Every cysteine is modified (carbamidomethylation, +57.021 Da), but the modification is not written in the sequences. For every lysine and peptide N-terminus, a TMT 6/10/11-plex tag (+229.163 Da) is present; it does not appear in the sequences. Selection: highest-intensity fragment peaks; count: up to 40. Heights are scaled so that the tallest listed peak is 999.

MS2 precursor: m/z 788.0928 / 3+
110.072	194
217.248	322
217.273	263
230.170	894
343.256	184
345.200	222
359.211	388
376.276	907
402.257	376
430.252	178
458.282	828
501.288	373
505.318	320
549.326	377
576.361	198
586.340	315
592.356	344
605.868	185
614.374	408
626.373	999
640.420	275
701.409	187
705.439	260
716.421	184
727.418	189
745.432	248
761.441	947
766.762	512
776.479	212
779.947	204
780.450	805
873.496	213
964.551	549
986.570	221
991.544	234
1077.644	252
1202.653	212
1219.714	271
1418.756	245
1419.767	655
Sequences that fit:
- KTDFFIGGEEGM[Oxidation]AEK [almost certain, 99%]
Molecular formula: C97[13C]12H171N20[15N]3O32S
Error: +3.0 ppm
Intensity explained: 27%
Cleavages seen: 7 of 14
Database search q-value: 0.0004
Protein match: Nuclear migration protein nudC (Nudc, Q63525)
Measured neutral mass: 2361.257 Da
Order not shown by the fragments: K1-D3, G7-E9, E10-M12
Interpreted peaks: whole tag at 230.170, y1 at 376.276, b3 2+ at 402.257, y2 at 505.318, b5 2+ at 549.326, y3 at 576.361, b6 2+ at 605.868, y5-CH4SO at 716.421, b9 2+ at 727.418, prec-CH4SO 3+ at 766.762

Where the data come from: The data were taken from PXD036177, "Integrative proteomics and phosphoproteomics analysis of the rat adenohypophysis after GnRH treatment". organism=Rattus norvegicus. Sample conditions: material: adenohypophysis; multiplexed conditions: negative control and GnRH (gonadorelin) treated. The digestion used trypsin. For these measurements the instrument was Q Exactive HF and fragmentation was done by HCD.